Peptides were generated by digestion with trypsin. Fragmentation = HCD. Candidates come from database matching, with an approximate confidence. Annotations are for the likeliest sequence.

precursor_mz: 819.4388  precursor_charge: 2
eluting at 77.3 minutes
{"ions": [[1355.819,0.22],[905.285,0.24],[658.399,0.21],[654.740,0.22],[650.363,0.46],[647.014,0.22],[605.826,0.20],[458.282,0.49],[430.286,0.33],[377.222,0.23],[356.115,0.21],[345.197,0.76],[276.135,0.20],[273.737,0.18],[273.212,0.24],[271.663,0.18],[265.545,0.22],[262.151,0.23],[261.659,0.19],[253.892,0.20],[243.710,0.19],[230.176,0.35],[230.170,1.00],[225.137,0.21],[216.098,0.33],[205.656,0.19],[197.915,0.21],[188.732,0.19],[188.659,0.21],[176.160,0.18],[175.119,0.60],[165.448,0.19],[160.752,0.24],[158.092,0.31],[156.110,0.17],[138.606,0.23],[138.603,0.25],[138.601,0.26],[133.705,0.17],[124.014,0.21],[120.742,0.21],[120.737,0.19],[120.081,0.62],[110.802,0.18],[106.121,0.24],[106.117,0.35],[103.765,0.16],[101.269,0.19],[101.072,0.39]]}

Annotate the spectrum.
immonium Q 101.072
immonium F 120.081
y1-NH3 158.092
y1 175.119
tag ion 230.170
y2 262.151
b1 345.197
a2 430.286
b2 458.282
y5 650.363
b4 658.399

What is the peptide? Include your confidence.
[+229.1629]-DILSQSDFQISR
Match probability: 99%
Also possible: none found

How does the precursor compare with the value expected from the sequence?
The error is +0.4 ppm relative to the theoretical m/z of 819.4384.